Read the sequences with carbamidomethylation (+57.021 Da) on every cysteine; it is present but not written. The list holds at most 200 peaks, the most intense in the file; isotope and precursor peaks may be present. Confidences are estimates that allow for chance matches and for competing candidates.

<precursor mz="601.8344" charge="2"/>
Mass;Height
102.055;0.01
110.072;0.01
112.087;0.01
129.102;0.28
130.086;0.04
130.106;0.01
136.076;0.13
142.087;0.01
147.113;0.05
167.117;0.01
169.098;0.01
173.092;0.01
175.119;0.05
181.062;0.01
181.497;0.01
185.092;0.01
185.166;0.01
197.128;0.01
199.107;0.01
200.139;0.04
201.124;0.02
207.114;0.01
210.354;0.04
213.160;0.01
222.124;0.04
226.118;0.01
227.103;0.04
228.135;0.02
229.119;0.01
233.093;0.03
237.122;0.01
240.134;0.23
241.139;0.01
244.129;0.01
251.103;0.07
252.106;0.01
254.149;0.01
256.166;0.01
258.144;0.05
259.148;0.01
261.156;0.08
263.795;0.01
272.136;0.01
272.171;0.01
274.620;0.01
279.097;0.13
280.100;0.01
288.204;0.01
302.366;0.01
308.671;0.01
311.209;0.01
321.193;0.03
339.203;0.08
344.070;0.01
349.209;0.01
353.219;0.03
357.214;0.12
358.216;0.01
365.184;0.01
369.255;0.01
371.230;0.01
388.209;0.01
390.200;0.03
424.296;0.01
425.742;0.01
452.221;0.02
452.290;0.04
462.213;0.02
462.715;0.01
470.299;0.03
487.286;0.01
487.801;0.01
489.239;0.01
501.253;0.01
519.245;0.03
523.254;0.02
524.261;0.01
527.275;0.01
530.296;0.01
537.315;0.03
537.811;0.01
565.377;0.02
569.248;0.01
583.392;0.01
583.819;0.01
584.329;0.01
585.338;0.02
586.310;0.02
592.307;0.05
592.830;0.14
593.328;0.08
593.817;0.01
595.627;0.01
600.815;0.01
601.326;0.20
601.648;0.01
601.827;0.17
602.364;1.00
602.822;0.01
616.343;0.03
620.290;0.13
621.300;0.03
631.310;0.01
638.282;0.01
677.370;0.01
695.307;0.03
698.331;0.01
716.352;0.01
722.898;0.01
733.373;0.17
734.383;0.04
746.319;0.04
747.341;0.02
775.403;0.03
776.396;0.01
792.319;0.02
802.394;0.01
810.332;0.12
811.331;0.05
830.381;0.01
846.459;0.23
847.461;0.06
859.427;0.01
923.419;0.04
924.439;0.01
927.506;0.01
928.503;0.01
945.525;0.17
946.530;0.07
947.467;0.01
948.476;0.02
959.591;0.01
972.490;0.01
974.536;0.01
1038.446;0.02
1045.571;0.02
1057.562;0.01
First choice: EKVLLTEENK [99%]
Mods: none; Theoretical neutral mass: 1201.6554 Da; Precursor error: -1.0 ppm; Intensity explained: 40%; Cleavages seen: 9 of 9; Order taken from the database: none
Fragment ions:
* 102.055 = a1
* 129.102 = y1-H2O
* 130.086 = y1-NH3
* 130.106 = y1-H2O isotope
* 147.113 = y1
* 185.166 = VL-CO internal
* 213.160 = VL internal
* 240.134 = b2-H2O
* 241.139 = b2-H2O isotope
* 244.129 = y2-NH3
* 258.144 = b2
* 259.148 = b2 isotope
* 261.156 = y2
* 339.203 = b3-H2O
* 357.214 = b3
* 358.216 = b3 isotope
* 390.200 = y3
* 452.290 = b4-H2O
* 470.299 = b4
* 519.245 = y4
* 537.315 = y9^2
* 565.377 = b5-H2O
* 592.830 = p-H2O^2
* 593.328 = p-H2O^2 isotope
* 620.290 = y5
* 716.352 = y6-NH3
* 733.373 = y6
* 734.383 = y6 isotope
* 846.459 = y7
* 847.461 = y7 isotope
* 945.525 = y8
* 946.530 = y8 isotope

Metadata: Sampled organism(s): Homo sapiens. Recorded for this sample: material: cultured breast cancer cells. Enzyme: trypsin. Peptides were fragmented with HCD.